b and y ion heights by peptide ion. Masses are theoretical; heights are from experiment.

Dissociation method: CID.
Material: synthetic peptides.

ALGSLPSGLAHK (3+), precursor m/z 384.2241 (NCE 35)
147.113 1 [y1]; 178.108 1 [y3++]; 185.128 8 [b2]
234.650 1 [y4++]; 242.150 1 [b3]; 263.161 1 [y5++]
284.172 1 [y2]; 306.677 1 [y6++]; 329.182 1 [b4]
355.203 2 [y7++]; 355.209 2 [y3]; 411.745 1 [y8++]
442.266 1 [b5]; 455.261 2 [y9++]; 468.293 1 [y4]
483.772 100 [y10++]; 502.780 1 [b11++]; 525.314 1 [y5]
539.319 1 [b6]; 540.314 3 [y11++]; 612.346 1 [y6]
626.351 1 [b7]; 683.372 1 [b8]; 709.399 1 [y7]
796.456 1 [b9]; 822.483 1 [y8]

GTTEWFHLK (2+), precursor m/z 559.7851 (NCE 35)
159.076 1 [b2]; 260.124 21 [b3]; 260.197 21 [y2]
365.705 2 [y5++]; 389.167 6 [b4]; 397.256 27 [y3]
430.190 4 [b7++]; 430.227 4 [y6++]; 480.751 100 [y7++]
486.732 1 [b8++]; 531.274 11 [y8++]; 544.324 57 [y4]
575.246 6 [b5]; 722.314 5 [b6]; 730.404 98 [y5]
859.373 62 [b7]; 859.446 62 [y6]; 960.494 27 [y7]
972.457 22 [b8]; 1061.542 1 [y8]

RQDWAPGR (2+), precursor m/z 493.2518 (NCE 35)
175.119 4 [y1]; 232.140 1 [y2]; 285.167 3 [b2]
293.640 1 [b4++]; 329.159 10 [b5++]; 329.193 10 [y3]
351.172 1 [y6++]; 400.194 79 [b3]; 400.230 79 [y4]
406.196 1 [b7++]; 415.201 1 [y7++]; 586.273 100 [b4]
586.310 100 [y5]; 657.310 26 [b5]; 701.337 7 [y6]
754.363 1 [b6]; 811.385 9 [b7]; 829.395 12 [y7]

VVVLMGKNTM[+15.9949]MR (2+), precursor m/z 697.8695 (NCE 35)
199.144 6 [b2]; 298.213 37 [b3]; 306.159 5 [y2]
364.230 1 [b7++]; 411.297 21 [b4]; 421.252 5 [b8++]
427.205 8 [y7++]; 453.195 9 [y3]; 492.725 16 [y8++]
542.337 21 [b5]; 545.293 2 [b10++]; 549.267 51 [y9++]
554.242 17 [y4]; 598.801 54 [y10++]; 599.359 50 [b6]
668.285 78 [y5]; 727.453 7 [b7]; 796.380 22 [y6]
841.496 12 [b8]; 853.402 100 [y7]; 942.544 6 [b9]
984.442 77 [y8]; 1089.579 4 [b10]; 1097.526 26 [y9]
1196.595 15 [y10]; 1220.620 7 [b11]

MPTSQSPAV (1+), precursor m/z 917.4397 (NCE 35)
286.176 9 [y3]; 330.148 4 [b3]; 373.208 10 [y4]
417.180 5 [b4]; 501.267 9 [y5]; 545.239 30 [b5]
588.299 6 [y6]; 632.271 100 [b6]; 689.346 6 [y7]
729.324 5 [b7]; 786.399 10 [y8]; 800.361 36 [b8]

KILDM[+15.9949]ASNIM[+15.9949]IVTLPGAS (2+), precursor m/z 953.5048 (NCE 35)
331.161 32 [y4]; 355.270 1 [b3]; 444.245 8 [y5]
470.297 2 [b4]; 545.293 5 [y6]; 575.286 1 [b10++]
617.333 4 [b5]; 631.828 5 [b11++]; 644.361 6 [y7]
681.362 3 [b12++]; 688.370 8 [b6]; 731.886 10 [b13++]
757.445 5 [y8]; 775.402 3 [b7]; 788.428 18 [b14++]
836.954 8 [b15++]; 865.465 17 [b16++]; 889.445 14 [b8]
900.984 100 [b17++]; 904.481 9 [y9]; 1002.529 6 [b9]
1017.565 3 [y10]; 1131.608 4 [y11]; 1149.564 4 [b10]
1218.640 4 [y12]; 1262.648 7 [b11]; 1289.677 2 [y13]
1361.717 18 [b12]; 1436.712 2 [y14]; 1462.764 7 [b13]
1551.739 1 [y15]; 1575.849 56 [b14]; 1664.823 2 [y16]
1777.907 1 [y17]

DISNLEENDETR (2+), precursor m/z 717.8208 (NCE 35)
229.118 5 [b2]; 276.167 8 [y2]; 316.150 5 [b3]
382.164 1 [y6++]; 405.209 6 [y3]; 430.193 7 [b4]
446.686 1 [y7++]; 503.228 2 [y8++]; 520.236 13 [y4]
543.277 50 [b5]; 560.249 4 [y9++]; 603.765 74 [y10++]
634.279 27 [y5]; 660.307 3 [y11++]; 672.320 21 [b6]
763.322 53 [y6]; 801.362 9 [b7]; 892.364 100 [y7]
915.405 5 [b8]; 1005.448 23 [y8]; 1030.432 5 [b9]
1119.491 15 [y9]; 1159.475 6 [b10]; 1206.523 22 [y10]
1260.523 4 [b11]

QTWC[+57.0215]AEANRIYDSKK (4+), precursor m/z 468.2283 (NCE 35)
138.108 1 [y2++]; 147.113 2 [y1]; 181.624 7 [y3++]
214.115 1 [y5+++]; 230.114 2 [b2]; 239.137 1 [y4++]
275.208 2 [y2]; 320.669 2 [y5++]; 341.858 2 [y8+++]
362.240 5 [y3]; 365.537 12 [y9+++]; 377.211 1 [y6++]
408.551 12 [y10+++]; 416.193 5 [b3]; 432.230 40 [y11+++]
455.261 4 [y7++]; 477.267 5 [y4]; 485.573 15 [y12+++]
512.283 24 [y8++]; 547.600 100 [y13+++]; 547.801 100 [y9++]
559.246 11 [b9++]; 575.267 2 [b14+++]; 576.224 14 [b4]
581.282 4 [y14+++]; 612.323 89 [y10++]; 615.788 3 [b10++]
640.330 8 [y5]; 647.261 6 [b5]; 647.841 34 [y11++]
697.320 1 [b11++]; 727.856 1 [y12++]; 753.414 1 [y6]
754.833 3 [b12++]; 776.303 2 [b6]; 798.349 1 [b13++]
820.896 1 [y13++]; 847.340 1 [b7]; 862.396 1 [b14++]
1117.484 1 [b9]

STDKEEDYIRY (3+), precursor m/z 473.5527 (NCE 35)
182.081 20 [y1]; 189.087 10 [b2]; 226.137 4 [y3++]
281.129 2 [b5++]; 304.114 1 [b3]; 307.668 7 [y4++]
338.182 13 [y2]; 365.182 5 [y5++]; 403.164 14 [b7++]
432.209 3 [b4]; 451.266 49 [y3]; 484.696 4 [b8++]
494.225 1 [y7++]; 541.238 3 [b9++]; 558.272 6 [y8++]
561.251 2 [b5]; 614.330 15 [y4]; 615.786 100 [y9++]
619.288 15 [b10++]; 666.309 8 [y10++]; 690.294 3 [b6]
729.357 6 [y5]; 805.321 9 [b7]; 858.399 1 [y6]
968.384 2 [b8]

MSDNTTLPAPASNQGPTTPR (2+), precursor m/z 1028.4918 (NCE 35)
334.107 1 [b3]; 373.219 1 [y3]; 448.150 1 [b4]
474.267 1 [y4]; 549.197 1 [b5]; 563.286 1 [y11++]
571.320 3 [y5]; 628.341 4 [y6]; 647.331 1 [y13++]
650.245 1 [b6]; 703.873 2 [y14++]; 754.397 1 [y15++]
756.400 2 [y7]; 763.329 10 [b7]; 804.921 1 [y16++]
860.382 1 [b8]; 861.942 1 [y17++]; 870.443 3 [y8]
919.456 1 [y18++]; 931.419 6 [b9]; 957.475 5 [y9]
962.972 1 [y19++]; 1099.509 2 [b11]; 1125.565 28 [y11]
1186.541 1 [b12]; 1196.602 2 [y12]; 1293.655 100 [y13]
1300.584 1 [b13]; 1406.739 10 [y14]; 1428.642 2 [b14]
1485.664 1 [b15]; 1507.786 3 [y15]; 1582.717 1 [b16]
1608.834 1 [y16]; 1683.764 1 [b17]; 1722.877 1 [y17]
1784.812 3 [b18]; 1837.904 1 [y18]; 1881.865 1 [b19]

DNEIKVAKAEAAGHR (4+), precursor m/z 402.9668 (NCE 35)
147.417 1 [y4+++]; 156.593 11 [y2++]; 171.096 2 [y5+++]
175.119 25 [y1]; 185.103 23 [y3++]; 214.110 1 [y6+++]
220.622 15 [y4++]; 230.077 21 [b2]; 237.789 3 [y7+++]
256.140 22 [y5++]; 280.488 8 [y8+++]; 300.653 2 [b5++]
304.167 26 [y9+++]; 312.178 19 [y2]; 320.662 3 [y6++]
323.850 3 [b9+++]; 350.187 4 [b6++]; 356.180 26 [y7++]
359.120 23 [b3]; 366.865 5 [b10+++]; 369.199 75 [y3]
379.888 50 [y11+++]; 385.706 17 [b7++]; 414.223 3 [b12+++]
417.582 100 [y12+++]; 420.228 18 [y8++]; 433.230 4 [b13+++]
440.236 36 [y4]; 449.753 7 [b8++]; 455.746 71 [y9++]
472.204 21 [b4]; 478.916 14 [b14+++]; 485.272 10 [b9++]
505.281 78 [y10++]; 511.274 28 [y5]; 549.793 5 [b10++]
569.328 14 [y11++]; 585.312 24 [b11++]; 600.299 2 [b5]
625.870 2 [y12++]; 640.316 8 [y6]; 649.341 3 [b13++]
690.391 1 [y13++]; 699.367 6 [b6]; 711.353 7 [y7]
770.404 9 [b7]; 839.448 1 [y8]; 898.499 1 [b8]
910.485 1 [y9]; 969.536 1 [b9]